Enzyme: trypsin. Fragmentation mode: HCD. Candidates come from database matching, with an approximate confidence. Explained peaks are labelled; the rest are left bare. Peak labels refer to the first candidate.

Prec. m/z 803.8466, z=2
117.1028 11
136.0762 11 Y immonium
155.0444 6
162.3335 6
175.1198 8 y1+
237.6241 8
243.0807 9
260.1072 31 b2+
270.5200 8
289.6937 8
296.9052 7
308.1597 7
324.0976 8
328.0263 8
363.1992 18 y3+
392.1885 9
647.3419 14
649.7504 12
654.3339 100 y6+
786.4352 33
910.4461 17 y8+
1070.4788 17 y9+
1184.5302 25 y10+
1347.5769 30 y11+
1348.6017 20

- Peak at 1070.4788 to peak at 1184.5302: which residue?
  The gap is 114.0514, which matches asparagine (N), residue mass 114.0429.

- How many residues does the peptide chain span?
  It has 13 residues.

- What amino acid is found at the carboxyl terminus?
  Arginine (R)

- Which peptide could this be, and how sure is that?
  VC[Carbamidomethyl]YNC[Carbamidomethyl]QQPGHTSR - high, 99%

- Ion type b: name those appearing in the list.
  b2.

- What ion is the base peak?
  The signal at m/z 654.3339 corresponds to y6+, namely the last 6 residues (PGHTSR), charge 1+.

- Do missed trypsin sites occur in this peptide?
  Missed sites: 0.

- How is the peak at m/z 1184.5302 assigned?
  Identity of m/z 1184.5302: y10+ - the last 10 residues (NCQQPGHTSR), charge 1+.